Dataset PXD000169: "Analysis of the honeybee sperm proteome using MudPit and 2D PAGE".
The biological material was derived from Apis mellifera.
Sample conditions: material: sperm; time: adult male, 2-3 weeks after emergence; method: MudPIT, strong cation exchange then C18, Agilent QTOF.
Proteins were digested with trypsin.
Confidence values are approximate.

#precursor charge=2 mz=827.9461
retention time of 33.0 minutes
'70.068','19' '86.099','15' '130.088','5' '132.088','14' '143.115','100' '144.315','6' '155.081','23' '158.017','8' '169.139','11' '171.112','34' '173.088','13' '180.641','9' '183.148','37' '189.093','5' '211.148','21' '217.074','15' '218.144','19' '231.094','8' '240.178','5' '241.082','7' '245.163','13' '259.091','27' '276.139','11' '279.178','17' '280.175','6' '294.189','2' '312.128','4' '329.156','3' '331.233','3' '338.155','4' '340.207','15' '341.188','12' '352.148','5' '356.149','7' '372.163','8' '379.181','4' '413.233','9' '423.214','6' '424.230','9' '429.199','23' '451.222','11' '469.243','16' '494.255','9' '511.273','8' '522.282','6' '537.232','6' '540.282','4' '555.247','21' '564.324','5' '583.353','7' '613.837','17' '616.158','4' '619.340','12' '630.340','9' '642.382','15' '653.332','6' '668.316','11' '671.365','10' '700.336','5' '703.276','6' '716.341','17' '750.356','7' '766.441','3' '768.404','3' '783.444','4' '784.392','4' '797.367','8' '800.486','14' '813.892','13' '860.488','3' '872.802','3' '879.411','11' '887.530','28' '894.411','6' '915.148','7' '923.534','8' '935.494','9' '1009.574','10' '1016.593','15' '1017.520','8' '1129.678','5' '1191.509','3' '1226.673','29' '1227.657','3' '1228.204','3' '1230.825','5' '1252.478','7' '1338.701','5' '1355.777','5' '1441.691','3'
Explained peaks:
218.144 y2 +AK
331.233 y3 +L
800.486 y7
887.530 y8 +S
1016.593 y9 +E
1129.678 y10 +L
1226.673 y11 +P
613.837 y11^2
1355.777 y12 +E
171.112 b2 +GI
429.199 b4 +EE
768.404 b7 +PLE
130.088 y1-17
783.444 y7-17
1338.701 y12-17
750.356 b7-18
143.115 a2
356.149 EEP internal
413.233 DLLA internal
70.068 imm. P
86.099 imm. L/I
1227.657 y11+i
Best match: GIEEPLESLQDLLAK
Confidence: confident
PTMs: none
Chemical formula: C73H123N17O26
Calculated mass: 1653.8825 Da
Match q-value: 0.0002
Source protein: Dynein heavy chain 8, axonemal (LOC724806, A0A7M7MUP1)
Location: 30-44
Cleavage: one end was not made by the enzyme
Order taken from the database: G1-I2, L9-L12, A14-K15